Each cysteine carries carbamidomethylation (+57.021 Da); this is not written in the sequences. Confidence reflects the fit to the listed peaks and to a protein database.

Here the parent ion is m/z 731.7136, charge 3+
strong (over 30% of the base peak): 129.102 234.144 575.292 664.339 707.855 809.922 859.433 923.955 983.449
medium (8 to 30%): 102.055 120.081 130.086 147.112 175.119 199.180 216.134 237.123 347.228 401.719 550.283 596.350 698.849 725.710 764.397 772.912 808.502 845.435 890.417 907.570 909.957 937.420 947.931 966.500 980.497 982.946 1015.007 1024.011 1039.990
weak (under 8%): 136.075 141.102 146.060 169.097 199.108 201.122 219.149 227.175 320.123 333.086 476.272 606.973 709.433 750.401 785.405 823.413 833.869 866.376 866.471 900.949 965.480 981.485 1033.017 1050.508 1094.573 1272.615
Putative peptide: FVRGDARPAEIDSLW[+3.9949]EISK 90%
Formula: C97H153N27O31 | Precursor error: -1.6 ppm | Explained intensity: 65% | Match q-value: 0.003 | Organism: Homo sapiens
Peak assignments: imm(E) 102.06, imm(F) 120.08, y1-18 129.10, y1-17 130.09, PA-28 internal 141.10, y1 147.11, PA internal 169.10, SL internal 201.12, y2-18 216.13, a2 219.15, y2 234.14, W[+3.9949]E internal 320.12, y3 347.23, b7^2 401.72, y4 476.27, b10^2 550.28, b5 575.29, b12^2 664.34, b13-18^2 698.85, b13^2 707.86, p-18^3 725.71, b14^2 764.40, b7-17 785.41, y14^2 809.92, b15^2 859.43, b16^2 923.96, y17-17^2 965.48, b17^2 980.50, y8 981.49, b18-18^2 1015.01, b18^2 1024.01, y9 1094.57

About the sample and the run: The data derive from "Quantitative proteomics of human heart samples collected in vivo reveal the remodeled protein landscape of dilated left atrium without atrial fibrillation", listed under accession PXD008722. The sample was obtained from Homo sapiens. The proteins underwent trypsin digestion. Spectra were acquired by HCD fragmentation; the instrument was Q Exactive.